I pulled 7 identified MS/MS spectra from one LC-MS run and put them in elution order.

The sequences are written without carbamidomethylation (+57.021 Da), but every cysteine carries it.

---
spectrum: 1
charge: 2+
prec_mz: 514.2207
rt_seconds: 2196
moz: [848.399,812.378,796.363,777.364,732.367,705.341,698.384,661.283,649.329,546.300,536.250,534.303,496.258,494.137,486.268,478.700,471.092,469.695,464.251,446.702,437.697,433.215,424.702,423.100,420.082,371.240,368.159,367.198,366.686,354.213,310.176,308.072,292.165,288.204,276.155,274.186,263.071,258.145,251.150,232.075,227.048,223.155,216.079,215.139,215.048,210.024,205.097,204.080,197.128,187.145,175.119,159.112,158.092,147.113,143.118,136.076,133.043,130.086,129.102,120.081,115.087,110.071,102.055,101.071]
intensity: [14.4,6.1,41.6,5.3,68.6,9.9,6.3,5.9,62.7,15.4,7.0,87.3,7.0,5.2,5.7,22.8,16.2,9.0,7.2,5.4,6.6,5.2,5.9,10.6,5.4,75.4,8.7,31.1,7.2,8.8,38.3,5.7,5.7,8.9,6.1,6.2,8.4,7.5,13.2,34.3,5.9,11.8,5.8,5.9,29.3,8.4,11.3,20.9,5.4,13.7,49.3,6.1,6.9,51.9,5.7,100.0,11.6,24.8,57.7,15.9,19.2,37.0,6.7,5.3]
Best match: ACM[Oxidation]DYPVR
Posterior probability: 99%
Next best: none close
PTMs: oxidation on M3
Theoretical neutral mass: 1026.4263 Da
Protein match: Pituitary tumor-transforming gene 1 protein-interacting protein (Pttg1ip, Q8R143)
Position in protein: 62-69
Residues whose order the peaks leave open: none
Fragment matches: imm C(cam) (133.043), imm Y (136.076), y1-NH3 (158.092), y1 (175.119), int(PV) (197.128), a2 (204.080), b2 (232.075), int(M[Oxidation]D) (263.071), y2 (274.186), int(CM[Oxidation]) (308.072), y3-NH3 (354.213), y3 (371.240), int(CM[Oxidation]D) (423.100), y7-CH4SO++ (446.702), y7-H2O++ (469.695), y7++ (478.700), b4 (494.137), y4 (534.303), y5 (649.329), y6-CH4SO (732.367), y6 (796.363)

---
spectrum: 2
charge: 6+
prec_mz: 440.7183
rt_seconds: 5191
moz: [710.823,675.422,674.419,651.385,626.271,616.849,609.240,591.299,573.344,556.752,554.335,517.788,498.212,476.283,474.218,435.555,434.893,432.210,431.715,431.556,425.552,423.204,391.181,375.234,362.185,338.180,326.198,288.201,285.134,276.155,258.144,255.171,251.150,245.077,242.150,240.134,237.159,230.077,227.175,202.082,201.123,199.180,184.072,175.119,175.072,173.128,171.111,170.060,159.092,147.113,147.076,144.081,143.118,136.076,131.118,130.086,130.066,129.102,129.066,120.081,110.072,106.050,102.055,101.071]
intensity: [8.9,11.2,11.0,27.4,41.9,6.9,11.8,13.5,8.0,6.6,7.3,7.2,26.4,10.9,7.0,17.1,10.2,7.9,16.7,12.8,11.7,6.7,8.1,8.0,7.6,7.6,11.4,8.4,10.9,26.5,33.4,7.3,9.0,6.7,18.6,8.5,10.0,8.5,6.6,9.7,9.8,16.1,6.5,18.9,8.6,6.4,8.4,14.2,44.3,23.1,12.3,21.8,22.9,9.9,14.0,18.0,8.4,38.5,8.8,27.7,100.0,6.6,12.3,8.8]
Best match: LLQLHFHWGSPGHQGSEHSLDEK
Posterior probability: 90%
Next best: none close
PTMs: none
Theoretical neutral mass: 2638.2677 Da
Residues whose order the peaks leave open: Q3-S10, P11-H18, S19-L20
Fragment matches: imm Q (101.071), imm E (102.055), imm H (110.072), imm F (120.081), y1-H2O (129.102), y2-NH3++ (130.066), y1-NH3 (130.086), y1 (147.113), imm W (159.092), a2 (199.180), b2 (227.175), y2-H2O (258.144), y2 (276.155), int(HSL) (338.180), y3 (391.181), y13+++ (474.218), y10-NH3++ (556.752), y5 (591.299), y13++ (710.823)

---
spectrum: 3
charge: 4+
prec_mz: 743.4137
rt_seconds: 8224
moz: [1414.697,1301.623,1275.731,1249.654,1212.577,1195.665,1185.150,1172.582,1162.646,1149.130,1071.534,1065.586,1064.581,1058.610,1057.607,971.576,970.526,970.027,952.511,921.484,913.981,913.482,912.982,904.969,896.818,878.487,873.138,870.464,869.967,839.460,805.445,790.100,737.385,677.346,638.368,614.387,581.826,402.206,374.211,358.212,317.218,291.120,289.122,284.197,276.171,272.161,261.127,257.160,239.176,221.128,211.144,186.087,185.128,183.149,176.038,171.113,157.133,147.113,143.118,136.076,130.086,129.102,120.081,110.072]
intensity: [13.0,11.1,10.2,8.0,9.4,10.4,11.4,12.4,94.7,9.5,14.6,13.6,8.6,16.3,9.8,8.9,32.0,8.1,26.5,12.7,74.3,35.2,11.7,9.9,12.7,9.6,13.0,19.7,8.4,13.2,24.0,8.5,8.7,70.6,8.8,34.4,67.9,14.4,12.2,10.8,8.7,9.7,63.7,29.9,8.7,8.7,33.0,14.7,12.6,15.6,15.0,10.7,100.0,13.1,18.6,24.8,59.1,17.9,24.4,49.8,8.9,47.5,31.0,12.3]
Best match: LAVATFAGIENKFGLYLPLFKPSASTSK
Posterior probability: 90%
Next best: none close
PTMs: none
Theoretical neutral mass: 2969.6266 Da
Protein match: Electrogenic aspartate/glutamate antiporter SLC25A13, mitochondrial (Slc25a13, Q9QXX4)
Position in protein: 643-670
Residues whose order the peaks leave open: L1-A2, A4-F6, G8-K12, F13-Y16, P22-S27
Fragment matches: imm F (120.081), y1-H2O (129.102), y1-NH3 (130.086), imm Y (136.076), int(AV-CO) (143.118), y1 (147.113), a2 (157.133), int(AV) (171.113), int(LP-CO) (183.149), b2 (185.128), int(LP) (211.144), int(VAT) (272.161), int(KF) (276.171), b3 (284.197), int(PLF) (358.212), y11++ (581.826), y12++ (638.368), y7 (677.346), y22+++ (790.100), y8 (805.445), b16-H2O++ (839.460), y16-NH3++ (869.967), y16++ (878.487), y9 (952.511), y10 (1065.586), y21++ (1149.130), y11 (1162.646), y12 (1275.731)

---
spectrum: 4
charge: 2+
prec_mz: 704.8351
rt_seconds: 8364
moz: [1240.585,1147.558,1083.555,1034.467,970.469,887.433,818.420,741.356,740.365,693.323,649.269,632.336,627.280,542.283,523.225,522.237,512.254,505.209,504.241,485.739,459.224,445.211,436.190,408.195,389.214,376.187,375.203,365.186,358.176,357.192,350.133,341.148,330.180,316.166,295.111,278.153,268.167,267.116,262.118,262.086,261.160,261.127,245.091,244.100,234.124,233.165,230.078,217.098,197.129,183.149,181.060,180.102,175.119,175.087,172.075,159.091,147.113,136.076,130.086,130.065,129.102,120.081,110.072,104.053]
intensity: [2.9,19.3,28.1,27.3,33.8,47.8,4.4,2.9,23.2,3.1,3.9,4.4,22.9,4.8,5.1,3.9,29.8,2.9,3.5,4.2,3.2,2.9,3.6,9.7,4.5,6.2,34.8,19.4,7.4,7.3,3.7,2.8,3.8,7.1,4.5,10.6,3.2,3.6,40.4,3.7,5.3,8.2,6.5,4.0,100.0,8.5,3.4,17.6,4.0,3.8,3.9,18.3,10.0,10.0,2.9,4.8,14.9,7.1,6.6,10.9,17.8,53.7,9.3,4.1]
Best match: NFLM[Oxidation]FLDFSMK
Posterior probability: 99%
Next best: none close
PTMs: oxidation on M4
Theoretical neutral mass: 1407.6567 Da
Residues whose order the peaks leave open: N1-F2
Fragment matches: imm M (104.053), imm F (120.081), y1-H2O (129.102), y1-NH3 (130.086), y1 (147.113), int(FL-CO) (233.165), a2 (234.124), b2-NH3 (245.091), y2-NH3 (261.127), int(FL) (261.160), b2 (262.118), int(M[Oxidation]F-CO) (267.116), y2 (278.153), int(M[Oxidation]F) (295.111), int(DFS) (350.133), b3-H2O (357.192), b3-NH3 (358.176), y3 (365.186), b3 (375.203), int(FLD) (376.187), int(FLM[Oxidation]) (408.195), b4-NH3 (505.209), y4 (512.254), b4 (522.237), int(M[Oxidation]FLD) (523.225), y5 (627.280), y6 (740.365), y7 (887.433), y8-CH4SO (970.469), y8 (1034.467), y9-CH4SO (1083.555), y9 (1147.558)

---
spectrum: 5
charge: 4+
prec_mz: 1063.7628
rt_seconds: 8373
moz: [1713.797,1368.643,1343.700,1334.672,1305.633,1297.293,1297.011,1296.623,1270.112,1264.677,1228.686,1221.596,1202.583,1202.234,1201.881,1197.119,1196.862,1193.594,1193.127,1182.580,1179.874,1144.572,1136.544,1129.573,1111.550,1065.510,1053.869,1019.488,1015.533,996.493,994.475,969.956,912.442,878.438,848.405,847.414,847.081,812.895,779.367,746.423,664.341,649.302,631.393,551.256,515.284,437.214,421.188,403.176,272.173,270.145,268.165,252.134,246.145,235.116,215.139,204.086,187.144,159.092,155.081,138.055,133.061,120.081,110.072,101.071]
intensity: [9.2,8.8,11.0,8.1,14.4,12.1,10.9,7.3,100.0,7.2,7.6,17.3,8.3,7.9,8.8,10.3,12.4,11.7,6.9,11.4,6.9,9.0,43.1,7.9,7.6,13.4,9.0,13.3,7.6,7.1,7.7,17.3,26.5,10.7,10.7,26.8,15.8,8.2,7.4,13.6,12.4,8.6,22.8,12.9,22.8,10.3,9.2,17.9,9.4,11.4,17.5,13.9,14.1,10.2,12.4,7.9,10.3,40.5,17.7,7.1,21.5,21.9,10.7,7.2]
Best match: FSWLDPHLWSSGTQAPGLFSVDAERVPCSYDDVLFPR
Posterior probability: 90%
Next best: none close
PTMs: only the fixed ones
Theoretical neutral mass: 4251.0160 Da
Protein match: Protein amnionless (Amn, Q99JB7)
Position in protein: 110-146
Residues whose order the peaks leave open: F1-W3, L4-D5, P6-L8, S10-Q14, G17-L18, F19-S20, A23-V26, S29-D31, V33-F35, P36-R37
Fragment matches: imm Q (101.071), imm H (110.072), imm F (120.081), int(PG) (155.081), imm W (159.092), int(PGL) (268.165), y2 (272.173), b3-H2O (403.176), b3 (421.188), y5 (631.393), b5 (649.302), y6 (746.423), b14-H2O++ (812.895), y22+++ (847.081), y22+++ isotope (847.414), b15-H2O++ (848.405), y15++ (912.442), y16++ (969.956), b27+++ (994.475), b8 (996.493), y17++ (1019.488), y9 (1111.550), y19++ (1136.544), b9 (1182.580), y21++ (1221.596), y22++ (1270.112), y23-H2O++ (1296.623), y23++ (1305.633), y11 (1368.643), b15 (1713.797)

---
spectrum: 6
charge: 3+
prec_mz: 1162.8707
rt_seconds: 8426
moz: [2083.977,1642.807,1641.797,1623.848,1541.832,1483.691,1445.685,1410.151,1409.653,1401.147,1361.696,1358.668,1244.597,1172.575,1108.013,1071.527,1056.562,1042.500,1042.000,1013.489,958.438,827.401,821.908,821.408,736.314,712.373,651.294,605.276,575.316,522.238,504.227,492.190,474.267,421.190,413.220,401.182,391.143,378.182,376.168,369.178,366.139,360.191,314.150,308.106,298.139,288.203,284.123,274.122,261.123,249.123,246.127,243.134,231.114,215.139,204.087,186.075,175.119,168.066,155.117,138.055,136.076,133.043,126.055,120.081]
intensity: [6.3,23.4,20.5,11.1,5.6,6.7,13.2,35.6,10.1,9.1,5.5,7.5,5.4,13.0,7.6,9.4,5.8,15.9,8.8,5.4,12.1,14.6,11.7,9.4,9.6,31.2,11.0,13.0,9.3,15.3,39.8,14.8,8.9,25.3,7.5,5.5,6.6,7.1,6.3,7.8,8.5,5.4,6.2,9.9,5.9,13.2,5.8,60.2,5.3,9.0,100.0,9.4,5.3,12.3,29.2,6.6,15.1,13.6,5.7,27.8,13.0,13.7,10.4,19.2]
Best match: CIFTFPSFCIMGPEGTPVSWTLMDHTGELR
Posterior probability: 99%
Next best: none close
PTMs: only the fixed ones
Theoretical neutral mass: 3485.5917 Da
Protein match: Glycine N-acyltransferase-like protein Keg1 (Keg1, Q9DCY0)
Position in protein: 199-228
Residues whose order the peaks leave open: C1-I2, P6-M11, P13-T16, P17-V18, S19-W20, G27-E28
Fragment matches: imm F (120.081), a1 (133.043), y1 (175.119), int(TL) (215.139), int(FT-H2O) (231.114), int(EL) (243.134), a2 (246.127), int(FT) (249.123), b2 (274.122), int(GPE) (284.123), y2 (288.203), int(FC) (308.106), b3 (421.190), y4 (474.267), int(PSFC) (492.190), b4-H2O (504.227), b4 (522.238), y5 (575.316), int(PSFCI) (605.276), b5-H2O (651.294), y6 (712.373), int(PSFCIM) (736.314), y14++ (821.408), y14++ isotope (821.908), y7 (827.401), y8 (958.438), y18++ (1013.489), y19++ (1042.000), y19++ isotope (1042.500), y9 (1071.527), y10 (1172.575), y25-NH3++ (1401.147), y25++ (1409.653), y12 (1445.685), y14 (1641.797), y14 isotope (1642.807)

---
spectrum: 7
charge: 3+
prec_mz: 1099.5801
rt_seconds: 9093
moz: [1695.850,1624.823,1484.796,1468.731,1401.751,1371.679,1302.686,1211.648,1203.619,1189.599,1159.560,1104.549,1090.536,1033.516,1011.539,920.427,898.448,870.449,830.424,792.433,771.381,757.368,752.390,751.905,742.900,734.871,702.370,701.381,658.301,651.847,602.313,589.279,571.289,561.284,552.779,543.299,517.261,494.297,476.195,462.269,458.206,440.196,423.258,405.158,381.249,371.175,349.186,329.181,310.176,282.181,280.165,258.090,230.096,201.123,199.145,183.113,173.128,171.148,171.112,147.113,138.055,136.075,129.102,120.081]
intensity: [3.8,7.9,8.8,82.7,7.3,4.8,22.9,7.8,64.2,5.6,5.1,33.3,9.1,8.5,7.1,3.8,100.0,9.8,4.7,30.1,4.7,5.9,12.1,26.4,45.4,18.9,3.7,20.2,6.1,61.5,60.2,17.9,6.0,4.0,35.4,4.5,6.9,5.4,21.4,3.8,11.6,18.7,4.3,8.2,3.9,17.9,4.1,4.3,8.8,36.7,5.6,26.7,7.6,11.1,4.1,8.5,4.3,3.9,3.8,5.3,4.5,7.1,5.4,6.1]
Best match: IPYPNWVYAVVVTVAGVPCLSIPCFAIYK
Posterior probability: 98%
Next best: none close
PTMs: only the fixed ones
Theoretical neutral mass: 3295.7178 Da
Protein match: Sodium-dependent neutral amino acid transporter B(0)AT1 (Slc6a19, Q9D687)
Position in protein: 576-604
Residues whose order the peaks leave open: I1-W6, T13-V14, G16-V17, L20-S21, P23-F25
Fragment matches: imm F (120.081), y1-H2O (129.102), imm Y (136.075), y1 (147.113), int(AV) (171.112), int(VV-CO) (171.148), int(VT-CO) (173.128), int(VT-H2O) (183.113), int(VV) (199.145), int(VT) (201.123), int(PC-CO) (230.096), int(PC) (258.090), y2 (310.176), int(TVAG) (329.181), int(PCL) (371.175), int(PCF) (405.158), y3 (423.258), int(PCLS) (458.206), int(PCFA) (476.195), y4 (494.297), int(PCLSI) (571.289), int(PCFAI) (589.279), int(PYPNW) (658.301), y12++ (734.871), int(PYPNWV) (757.368), b6 (771.381), b7 (870.449), y7 (898.448), y8 (1011.539), b8 (1033.516), b9 (1104.549), b10 (1203.619), y10 (1211.648), b11 (1302.686), y11 (1371.679), b12 (1401.751), y12 (1468.731), b13-H2O (1484.796), y14 (1624.823), y15 (1695.850)

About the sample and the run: The sample analysed here came from Mus musculus. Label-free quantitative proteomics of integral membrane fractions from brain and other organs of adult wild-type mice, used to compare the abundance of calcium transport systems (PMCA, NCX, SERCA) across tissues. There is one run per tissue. Sample conditions: genotype: wild type; material: kidney; extract: integral membrane fraction (carbonate-extracted); time: adult. Enzymatic digestion was performed using trypsin.